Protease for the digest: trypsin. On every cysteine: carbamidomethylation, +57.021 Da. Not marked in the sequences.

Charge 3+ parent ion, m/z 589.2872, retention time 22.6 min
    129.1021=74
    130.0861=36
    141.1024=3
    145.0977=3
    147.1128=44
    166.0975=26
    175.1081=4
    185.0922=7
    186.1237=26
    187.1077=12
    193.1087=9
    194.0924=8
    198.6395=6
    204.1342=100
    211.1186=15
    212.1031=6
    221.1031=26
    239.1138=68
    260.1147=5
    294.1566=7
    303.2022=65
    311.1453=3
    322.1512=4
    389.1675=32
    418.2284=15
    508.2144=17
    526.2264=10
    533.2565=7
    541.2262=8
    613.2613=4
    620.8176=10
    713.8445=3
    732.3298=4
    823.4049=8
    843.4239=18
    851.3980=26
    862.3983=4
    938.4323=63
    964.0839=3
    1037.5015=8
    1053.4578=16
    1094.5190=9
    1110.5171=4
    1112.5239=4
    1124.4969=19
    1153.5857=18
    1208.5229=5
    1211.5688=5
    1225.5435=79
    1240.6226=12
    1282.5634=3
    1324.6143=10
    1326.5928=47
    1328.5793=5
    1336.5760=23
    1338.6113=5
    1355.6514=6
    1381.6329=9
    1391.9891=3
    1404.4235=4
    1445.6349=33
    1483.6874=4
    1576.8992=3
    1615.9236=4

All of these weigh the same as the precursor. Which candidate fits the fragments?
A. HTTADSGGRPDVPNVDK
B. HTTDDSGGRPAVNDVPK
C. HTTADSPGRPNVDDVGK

Option C.

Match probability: 0.99
Assigned peaks: 129.1021 = y1-H2O, 130.0861 = y1-NH3, 147.1128 = y1, 185.0922 = int(SP), 186.1237 = y2-H2O, 187.1077 = y2-NH3, 204.1342 = y2, 211.1186 = a2, 212.1031 = int(PN), 221.1031 = b2-H2O, 239.1138 = b2, 303.2022 = y3, 322.1512 = b3-H2O, 389.1675 = int(TTAD), 418.2284 = y4, 508.2144 = b5-H2O, 526.2264 = b5, 533.2565 = y5, 541.2262 = int(PNVDD), 613.2613 = b6, 620.8176 = y12++, 713.8445 = y14++, 732.3298 = b14++, 843.4239 = y8, 1153.5857 = y11, 1240.6226 = y12, 1355.6514 = y13, 1445.6349 = b14-H2O